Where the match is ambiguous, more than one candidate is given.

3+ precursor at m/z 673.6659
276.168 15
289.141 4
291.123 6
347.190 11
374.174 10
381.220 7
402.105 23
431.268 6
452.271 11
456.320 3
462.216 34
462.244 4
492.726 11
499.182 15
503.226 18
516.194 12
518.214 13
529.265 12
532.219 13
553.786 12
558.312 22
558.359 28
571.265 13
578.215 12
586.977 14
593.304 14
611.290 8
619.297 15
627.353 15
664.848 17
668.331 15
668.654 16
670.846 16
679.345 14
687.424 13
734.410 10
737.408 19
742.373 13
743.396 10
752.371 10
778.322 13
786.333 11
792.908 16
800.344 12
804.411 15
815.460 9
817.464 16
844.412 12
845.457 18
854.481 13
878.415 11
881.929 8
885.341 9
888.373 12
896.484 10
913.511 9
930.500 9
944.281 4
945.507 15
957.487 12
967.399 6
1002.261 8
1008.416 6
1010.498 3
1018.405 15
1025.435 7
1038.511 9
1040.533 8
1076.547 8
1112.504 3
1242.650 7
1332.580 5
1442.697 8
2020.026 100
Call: EMLC[Carbamidomethyl]KPGVSSDGAEKPSVK (probable)
Monoisotopic mass: 2017.9813 Da
Precursor error: -2.7 ppm
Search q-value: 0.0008
Species: Mus musculus
Stretches of unproven order: E1-L3, P6-S10, G12-A13, K15-K19
Annotation: y5 at 558.359; y14-NH3(2+) at 670.846; y14(2+) at 679.345; y12-H2O(2+) at 593.304; b4-H2O at 516.194; b17-H2O(2+) at 878.415; b9-H2O(2+) at 492.726; y15(2+) at 743.396; b3 at 374.174; y8 at 815.460; y9 at 930.500; y13-H2O at 1242.650; b13 at 1332.580

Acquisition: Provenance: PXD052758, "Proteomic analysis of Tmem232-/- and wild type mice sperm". Sample species: Mus musculus. Enzyme used for proteolysis: trypsin. The experiment used timsTOF Pro as its mass spectrometer. Processing: isotope clusters collapsed and converted to charge 1; other peaks left as measured.